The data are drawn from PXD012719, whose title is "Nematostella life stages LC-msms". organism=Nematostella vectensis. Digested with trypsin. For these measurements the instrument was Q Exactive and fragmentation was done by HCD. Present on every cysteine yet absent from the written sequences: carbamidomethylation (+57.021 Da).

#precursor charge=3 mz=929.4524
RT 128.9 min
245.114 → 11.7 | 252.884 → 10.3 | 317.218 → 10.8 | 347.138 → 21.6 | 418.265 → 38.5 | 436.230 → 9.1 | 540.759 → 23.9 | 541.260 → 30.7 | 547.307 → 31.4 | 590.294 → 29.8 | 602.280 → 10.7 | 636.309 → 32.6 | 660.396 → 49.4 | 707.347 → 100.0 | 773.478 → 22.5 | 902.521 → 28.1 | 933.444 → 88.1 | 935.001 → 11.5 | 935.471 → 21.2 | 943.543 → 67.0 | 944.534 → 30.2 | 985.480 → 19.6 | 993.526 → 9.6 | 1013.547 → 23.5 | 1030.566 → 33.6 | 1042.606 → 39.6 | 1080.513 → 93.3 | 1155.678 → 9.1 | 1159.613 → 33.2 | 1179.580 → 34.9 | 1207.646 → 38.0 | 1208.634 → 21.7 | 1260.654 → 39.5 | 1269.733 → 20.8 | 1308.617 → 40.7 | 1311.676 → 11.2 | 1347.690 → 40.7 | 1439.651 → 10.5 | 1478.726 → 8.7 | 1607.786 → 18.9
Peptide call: [+43.0058]-AAIHAEAPEFVEMSTEQEILETGIK 0.25 / none of these 0.75
Interpreted peaks:
317.218  y3
418.265  y4
547.307  y5
660.396  y6
773.478  y7
902.521  y8
1030.566  y9
1159.613  y10
1260.654  y11
1347.690  y12
1478.726  y13
1607.786  y14
436.230  b4
636.309  b6
707.347  b7
933.444  b9
1080.513  b10
540.759  b10^2
1179.580  b11
590.294  b11^2
1308.617  b12
1439.651  b13
1013.547  y9-NH3
602.280  internal-PEFVE
541.260  b10^2 iso1